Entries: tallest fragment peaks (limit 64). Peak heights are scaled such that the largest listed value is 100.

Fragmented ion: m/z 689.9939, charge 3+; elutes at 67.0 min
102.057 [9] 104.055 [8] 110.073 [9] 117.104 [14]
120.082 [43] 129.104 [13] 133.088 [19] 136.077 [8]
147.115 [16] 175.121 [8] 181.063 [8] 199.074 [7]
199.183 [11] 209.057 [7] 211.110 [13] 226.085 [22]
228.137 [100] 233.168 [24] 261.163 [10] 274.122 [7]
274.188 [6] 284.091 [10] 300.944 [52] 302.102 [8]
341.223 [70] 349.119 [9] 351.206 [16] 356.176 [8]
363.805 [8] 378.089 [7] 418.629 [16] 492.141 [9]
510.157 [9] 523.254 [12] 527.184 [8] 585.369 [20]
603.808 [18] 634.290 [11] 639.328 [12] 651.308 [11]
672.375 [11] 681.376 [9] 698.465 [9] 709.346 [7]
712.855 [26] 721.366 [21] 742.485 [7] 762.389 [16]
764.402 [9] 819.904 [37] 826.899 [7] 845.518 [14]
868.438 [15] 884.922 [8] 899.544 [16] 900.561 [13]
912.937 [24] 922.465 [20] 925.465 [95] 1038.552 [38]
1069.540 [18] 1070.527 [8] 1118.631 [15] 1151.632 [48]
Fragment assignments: 147.12: y(1) +K | 351.21: y(3) +GF | 523.25: y(5) +GD | 651.31: y(6) +Q | 764.40: y(7) +I | 922.47: y(9) +SA | 1069.54: y(10) +F | 603.81: y(11) 2+ +H | 639.33: y(12) 2+ +A | 712.86: y(13) 2+ +F | 762.39: y(14) 2+ +V | 819.90: y(15) 2+ +D | 912.94: y(17) 2+ +GE | 129.10: y(1)-H2O | 634.29: y(6)-NH3 | 226.09: b(2)-H2O | 284.09: b(3)-NH3 | 527.18: b(5)-H2O | 102.06: a(1) | 302.10: int GED | 356.18: int FAH | 110.07: imm. H | 120.08: imm. F
Possible peptides:
1. ENGEDVFAHFSAIQGDGFK | almost certain
Modifications: none; Molecular formula: C92H130N24O31; Cleavages seen: 13 of 18; Protein: Cold-shock protein (KII88_07250, A0AB35G037); Location: 21-39; Taxon: Leuconostoc gelidum; Measured neutral mass: 2066.960 Da

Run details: Sample details: material: bacterial cells; medium: meat simulation medium; time: exponential growth phase. enzyme=trypsin. Spectra were recorded on Q Exactive HF-X using HCD fragmentation.